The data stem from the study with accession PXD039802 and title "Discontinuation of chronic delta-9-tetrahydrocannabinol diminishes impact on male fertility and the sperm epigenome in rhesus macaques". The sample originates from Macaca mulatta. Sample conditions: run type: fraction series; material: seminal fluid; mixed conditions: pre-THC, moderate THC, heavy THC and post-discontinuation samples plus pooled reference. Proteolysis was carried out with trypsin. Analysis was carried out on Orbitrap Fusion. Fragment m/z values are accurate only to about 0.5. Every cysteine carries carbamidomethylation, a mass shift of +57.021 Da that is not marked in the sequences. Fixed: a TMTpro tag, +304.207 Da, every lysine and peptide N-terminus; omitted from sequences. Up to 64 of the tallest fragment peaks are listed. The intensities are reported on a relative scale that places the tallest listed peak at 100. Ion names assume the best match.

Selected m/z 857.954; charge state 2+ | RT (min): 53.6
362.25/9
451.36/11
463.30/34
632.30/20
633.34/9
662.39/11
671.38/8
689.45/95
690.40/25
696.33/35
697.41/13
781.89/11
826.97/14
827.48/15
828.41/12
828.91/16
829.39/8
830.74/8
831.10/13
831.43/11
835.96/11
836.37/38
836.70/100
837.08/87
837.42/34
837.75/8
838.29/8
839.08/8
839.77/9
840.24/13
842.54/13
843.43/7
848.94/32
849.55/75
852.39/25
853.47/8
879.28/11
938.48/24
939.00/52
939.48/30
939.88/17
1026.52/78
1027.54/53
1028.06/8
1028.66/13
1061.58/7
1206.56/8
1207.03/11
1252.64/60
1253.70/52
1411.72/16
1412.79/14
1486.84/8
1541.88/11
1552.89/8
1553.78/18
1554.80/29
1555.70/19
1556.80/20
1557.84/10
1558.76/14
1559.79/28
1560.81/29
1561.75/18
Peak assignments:
b4 689.45
y10 1026.52
y12 1252.64
y10 iso1 1027.54
y12 iso1 1253.70
b2 463.30
prec-H2O++ 848.94
b4 iso1 690.40
b12 1411.72
b12 iso1 1412.79
y6 662.39
b1 362.25
b4-H2O 671.38
Peptide call: GTPEPGPLSAAEER 0.90
Theoretical neutral mass: 1713.8858 Da
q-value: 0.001
Measured neutral mass: 1713.893 Da
Residues the ladder does not order: P3-E4, P5-L8, S9-E12, E13-R14